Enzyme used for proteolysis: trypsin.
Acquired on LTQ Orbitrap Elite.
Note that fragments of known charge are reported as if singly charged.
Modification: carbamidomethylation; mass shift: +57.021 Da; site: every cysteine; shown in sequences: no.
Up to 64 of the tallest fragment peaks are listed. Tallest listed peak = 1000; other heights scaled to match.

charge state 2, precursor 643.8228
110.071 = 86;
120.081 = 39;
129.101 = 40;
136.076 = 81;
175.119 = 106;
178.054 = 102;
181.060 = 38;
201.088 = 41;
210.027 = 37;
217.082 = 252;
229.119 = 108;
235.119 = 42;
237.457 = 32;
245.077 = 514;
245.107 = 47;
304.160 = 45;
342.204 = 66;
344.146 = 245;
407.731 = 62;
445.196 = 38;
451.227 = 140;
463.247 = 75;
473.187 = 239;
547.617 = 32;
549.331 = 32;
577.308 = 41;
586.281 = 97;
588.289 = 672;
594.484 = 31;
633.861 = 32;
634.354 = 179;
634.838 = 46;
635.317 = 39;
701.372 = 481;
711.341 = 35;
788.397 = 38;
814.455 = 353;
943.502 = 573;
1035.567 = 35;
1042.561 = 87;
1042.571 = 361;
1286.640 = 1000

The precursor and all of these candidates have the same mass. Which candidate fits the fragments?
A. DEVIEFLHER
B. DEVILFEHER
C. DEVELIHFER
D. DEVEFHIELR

Option: C; peptide: DEVELIHFER. Number of matched b and y ions: 8 for A, 6 for B, 13 for C and 8 for D.

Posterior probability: 99%
Identified fragments: 110.071 [Imm-H] | 120.081 [Imm-F] | 175.119 [y1] | 217.082 [a2] | 229.119 [int EV] | 245.077 [b2] | 304.160 [y2] | 342.204 [int VEL] | 344.146 [b3] | 407.731 [y6²⁺] | 445.196 [a4] | 451.227 [y3] | 463.247 [y7-H2O²⁺] | 473.187 [b4] | 577.308 [y9-H2O²⁺] | 586.281 [b5] | 588.289 [y4] | 635.317 [p-NH3²⁺] | 701.372 [y5] | 814.455 [y6] | 943.502 [y7] | 1042.571 [y8] | 1286.640 [p]